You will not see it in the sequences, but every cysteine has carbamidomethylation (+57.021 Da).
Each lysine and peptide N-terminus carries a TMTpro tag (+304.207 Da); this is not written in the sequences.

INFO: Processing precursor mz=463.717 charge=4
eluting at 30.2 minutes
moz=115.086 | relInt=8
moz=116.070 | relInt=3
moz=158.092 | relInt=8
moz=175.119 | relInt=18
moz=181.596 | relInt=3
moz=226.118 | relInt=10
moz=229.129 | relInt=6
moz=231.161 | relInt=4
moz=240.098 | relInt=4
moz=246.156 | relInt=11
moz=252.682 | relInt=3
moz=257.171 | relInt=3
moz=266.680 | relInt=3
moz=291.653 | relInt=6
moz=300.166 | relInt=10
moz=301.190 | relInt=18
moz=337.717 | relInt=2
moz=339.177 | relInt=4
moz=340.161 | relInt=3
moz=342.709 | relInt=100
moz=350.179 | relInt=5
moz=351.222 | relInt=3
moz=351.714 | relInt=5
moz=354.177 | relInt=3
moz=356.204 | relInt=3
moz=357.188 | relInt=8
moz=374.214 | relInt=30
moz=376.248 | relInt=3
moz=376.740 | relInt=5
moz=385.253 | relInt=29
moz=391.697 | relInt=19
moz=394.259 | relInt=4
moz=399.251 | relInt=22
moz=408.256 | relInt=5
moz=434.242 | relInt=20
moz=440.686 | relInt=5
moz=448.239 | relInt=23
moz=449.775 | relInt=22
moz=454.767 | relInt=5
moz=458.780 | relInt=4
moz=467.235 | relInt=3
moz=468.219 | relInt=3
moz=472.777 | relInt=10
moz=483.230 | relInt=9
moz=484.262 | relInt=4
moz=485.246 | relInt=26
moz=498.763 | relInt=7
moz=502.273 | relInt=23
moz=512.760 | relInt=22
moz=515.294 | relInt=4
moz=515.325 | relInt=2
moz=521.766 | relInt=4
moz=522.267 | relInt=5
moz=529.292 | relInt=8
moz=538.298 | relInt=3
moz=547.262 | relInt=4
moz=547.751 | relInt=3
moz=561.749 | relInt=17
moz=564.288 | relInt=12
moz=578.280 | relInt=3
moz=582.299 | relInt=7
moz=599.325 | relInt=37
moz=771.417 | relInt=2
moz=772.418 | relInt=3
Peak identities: y1 +R at 175.119, y2 +A at 246.156, y3 +Q at 374.214, y4 +Q at 502.273, y5 +P at 599.325, y5++ at 300.166, b1++ +R at 231.161, b2++ +A at 266.680, b3++ +S[Phospho] at 350.179, b4++ +T[Phospho] at 440.686, b6++ +IE at 561.749, y1-NH3 at 158.092, y2-NH3 at 229.129, y3-H2O at 356.204, y3-NH3 at 357.188, y4-H2O at 484.262, y4-NH3 at 485.246, y5-NH3 at 582.299, y5-NH3++ at 291.653, b2-NH3 at 515.325, b3-H3PO4++ at 301.190, b4-H3PO4++ at 391.697, b5-H3PO4++ at 448.239, b6-H3PO4++ at 512.760, b7-H3PO4++ at 578.280, PQ internal at 226.118, PQQ internal at 354.177
Best hit: RAS[Phospho]T[Phospho]IEMPQQAR
P(correct): 99%
Modified residues: phosphorylation on S3 and phosphorylation on T4
Monoisotopic mass: 1850.8436 Da
Intensity explained: 49%
Bond coverage: 10 of 11
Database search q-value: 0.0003
Protein match: Phospholamban (Pln, P61014)
Residues: 14-25
Protein's organism: Mus musculus
Measured neutral mass: 1850.839 Da

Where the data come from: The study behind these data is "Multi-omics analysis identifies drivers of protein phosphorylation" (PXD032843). The sample was sourced from Mus musculus. Experimental condition: strain: Collaborative Cross strains (mixed in multiplex); material: heart; treatment: fasted 6 hours; extract: Fe-NTA phosphopeptide enrichment; multiplexed samples: male and female mice of 58 Collaborative Cross strains plus pooled reference. Protease for the digest: trypsin. Fragmentation type: HCD.